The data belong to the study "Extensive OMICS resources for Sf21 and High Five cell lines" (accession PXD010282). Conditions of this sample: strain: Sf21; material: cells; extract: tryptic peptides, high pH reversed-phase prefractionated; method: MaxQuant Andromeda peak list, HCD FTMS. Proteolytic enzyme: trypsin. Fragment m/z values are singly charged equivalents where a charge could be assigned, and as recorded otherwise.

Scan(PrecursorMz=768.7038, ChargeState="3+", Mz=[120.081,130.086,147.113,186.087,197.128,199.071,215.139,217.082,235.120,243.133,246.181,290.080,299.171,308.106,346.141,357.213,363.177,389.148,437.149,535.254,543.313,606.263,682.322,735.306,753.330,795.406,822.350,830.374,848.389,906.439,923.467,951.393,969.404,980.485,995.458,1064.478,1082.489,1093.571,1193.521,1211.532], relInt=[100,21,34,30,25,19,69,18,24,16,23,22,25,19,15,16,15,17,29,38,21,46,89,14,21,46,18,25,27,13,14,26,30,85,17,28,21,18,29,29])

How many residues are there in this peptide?
19 residues in total.

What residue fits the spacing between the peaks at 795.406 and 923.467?
Taking the difference yields 128.061, in agreement with glutamine (Q), residue mass 128.059.

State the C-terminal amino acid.
Lysine (K).

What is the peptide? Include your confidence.
EIPHQNEFSELGQIFC(+57.02)EVK
Confidence: 0.99
Alternative assignments: n/a

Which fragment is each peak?
imm(F)	120.081
y1-NH3	130.086
y1	147.113
int. GQ	186.087
int. SE-H2O	199.071
a2	215.139
int. SE	217.082
int. PH	235.120
b2	243.133
y2	246.181
int. C(+57.02)E	290.080
int. LGQ	299.171
int. FC(+57.02)	308.106
y3-H2O	357.213
int. PHQ	363.177
int. C(+57.02)EV	389.148
int. FC(+57.02)E	437.149
y4	535.254
int. PHQNE	606.263
y5	682.322
int. PHQNEF	753.330
y6	795.406
b7-H2O	830.374
b7	848.389
y7-NH3	906.439
y7	923.467
y8	980.485
b8	995.458
b9-H2O	1064.478
b9	1082.489
y9	1093.571
b10-H2O	1193.521
b10	1211.532

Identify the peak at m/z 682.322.
For m/z 682.322, the assignment is y5: the last 5 residues (FCEVK), charge 1+.

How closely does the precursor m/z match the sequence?
We calculate m/z 768.7037, so the error is +0.1 ppm.

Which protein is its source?
Exosome complex component MTR3-like isoform X1 (LOC118277309, A0A9R0DSJ0, Spodoptera frugiperda), residues 89 to 107; number of other genes with the same peptide: 1.